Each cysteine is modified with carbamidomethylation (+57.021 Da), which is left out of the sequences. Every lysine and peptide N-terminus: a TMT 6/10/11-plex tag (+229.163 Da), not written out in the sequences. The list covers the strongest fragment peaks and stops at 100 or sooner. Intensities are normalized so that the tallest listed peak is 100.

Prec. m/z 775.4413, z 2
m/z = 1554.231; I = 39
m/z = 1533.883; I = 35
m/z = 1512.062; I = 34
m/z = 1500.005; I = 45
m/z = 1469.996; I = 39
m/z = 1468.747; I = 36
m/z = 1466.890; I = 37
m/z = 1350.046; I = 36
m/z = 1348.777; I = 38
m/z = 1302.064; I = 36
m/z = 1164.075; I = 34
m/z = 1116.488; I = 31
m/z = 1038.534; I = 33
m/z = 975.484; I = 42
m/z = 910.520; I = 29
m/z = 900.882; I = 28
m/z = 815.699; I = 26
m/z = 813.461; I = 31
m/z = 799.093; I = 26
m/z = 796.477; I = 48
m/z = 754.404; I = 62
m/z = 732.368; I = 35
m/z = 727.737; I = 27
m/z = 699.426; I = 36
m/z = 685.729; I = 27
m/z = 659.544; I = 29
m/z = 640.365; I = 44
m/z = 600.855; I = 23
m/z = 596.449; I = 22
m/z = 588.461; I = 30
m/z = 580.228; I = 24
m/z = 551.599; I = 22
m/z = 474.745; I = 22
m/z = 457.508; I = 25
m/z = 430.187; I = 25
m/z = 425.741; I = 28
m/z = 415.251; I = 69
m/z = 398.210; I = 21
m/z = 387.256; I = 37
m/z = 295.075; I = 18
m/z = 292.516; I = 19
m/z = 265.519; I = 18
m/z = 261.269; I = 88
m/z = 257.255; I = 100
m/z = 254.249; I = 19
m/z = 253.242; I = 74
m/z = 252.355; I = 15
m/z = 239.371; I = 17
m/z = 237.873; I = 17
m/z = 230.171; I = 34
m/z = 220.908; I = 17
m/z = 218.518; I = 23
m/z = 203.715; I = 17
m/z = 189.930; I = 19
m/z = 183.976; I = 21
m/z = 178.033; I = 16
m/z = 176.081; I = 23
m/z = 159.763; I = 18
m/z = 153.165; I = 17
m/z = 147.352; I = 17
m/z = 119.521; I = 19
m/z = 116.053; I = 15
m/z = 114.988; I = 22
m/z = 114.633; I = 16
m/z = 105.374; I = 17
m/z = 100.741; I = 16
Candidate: GQPQGGPPPEK [probable, 90%]
PTMs: only the fixed ones; Molecular formula: C63[13C]8H114N16[15N]2O20; Monoisotopic mass: 1548.8666 Da; Precursor mass error: +0.9 ppm; Protein match: Staphylococcal nuclease domain-containing protein 1 (MGAL_10B092222A, A0A8B6CGD1); Taxon: Mytilus galloprovincialis; Neutral mass: 1548.868 Da; Order not fixed by the main ion series: G1-Q2, P3-Q4, P8-K11
Fragment assignments:
m/z 415.251: b2
m/z 754.404: b6
m/z 796.477: y5
m/z 640.365: b4
m/z 387.256: a2
m/z 699.426: y4
m/z 230.171: whole tag
m/z 910.520: y7

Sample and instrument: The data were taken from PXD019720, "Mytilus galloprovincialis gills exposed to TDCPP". Organism of origin: Mytilus galloprovincialis. Conditions of this sample: run type: fraction series; material: gills; mixed conditions: control, solvent control (acetone) and TDCPP 10 µg/L at 7 and 28 days; extract: high pH reversed-phase peptide fraction; fraction: fraction 3. Proteolysis was carried out with trypsin. Mass spectrometer: LTQ Orbitrap Elite.